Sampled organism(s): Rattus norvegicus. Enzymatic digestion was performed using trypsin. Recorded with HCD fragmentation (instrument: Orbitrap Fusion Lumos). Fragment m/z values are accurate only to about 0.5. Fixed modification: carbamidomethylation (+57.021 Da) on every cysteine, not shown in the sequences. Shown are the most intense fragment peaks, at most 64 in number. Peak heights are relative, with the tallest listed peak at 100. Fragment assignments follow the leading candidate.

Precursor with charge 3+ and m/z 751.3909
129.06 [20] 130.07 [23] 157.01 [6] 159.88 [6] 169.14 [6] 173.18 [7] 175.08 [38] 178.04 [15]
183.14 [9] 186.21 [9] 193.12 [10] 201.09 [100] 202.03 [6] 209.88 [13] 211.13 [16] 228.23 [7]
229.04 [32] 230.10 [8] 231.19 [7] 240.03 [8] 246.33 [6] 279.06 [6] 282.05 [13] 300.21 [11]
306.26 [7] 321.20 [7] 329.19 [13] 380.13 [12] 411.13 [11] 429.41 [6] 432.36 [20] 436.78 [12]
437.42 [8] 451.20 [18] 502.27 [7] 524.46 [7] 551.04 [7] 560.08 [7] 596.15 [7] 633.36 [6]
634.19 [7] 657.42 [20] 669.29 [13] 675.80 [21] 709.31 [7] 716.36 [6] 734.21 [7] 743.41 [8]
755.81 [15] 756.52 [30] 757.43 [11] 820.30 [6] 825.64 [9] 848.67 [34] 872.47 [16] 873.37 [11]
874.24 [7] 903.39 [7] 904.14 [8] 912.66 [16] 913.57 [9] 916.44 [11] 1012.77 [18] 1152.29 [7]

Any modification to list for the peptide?
None to report.

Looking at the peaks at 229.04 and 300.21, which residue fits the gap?
Observed 71.17, residue mass 71.04, matched to alanine (A).

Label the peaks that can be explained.
175.08 (y1); 872.47 (y8); 436.78 (y8++); 551.04 (y10++); 755.81 (y13++); 848.67 (y15++); 912.66 (y16++); 1012.77 (y18++); 229.04 (b2); 300.21 (b3); 633.36 (b11++); 211.13 (b2-H2O); 282.05 (b3-H2O); 411.13 (b4-H2O); 596.15 (b6-H2O); 201.09 (a2); 873.37 (y8 13C)

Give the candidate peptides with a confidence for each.
EVAEQGKHCILDVSANAVRR
Confidence: firm, 99%

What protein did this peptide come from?
Disks large homolog 4 (Dlg4, P31016), residues 618 to 637 (shared; other genes: 2).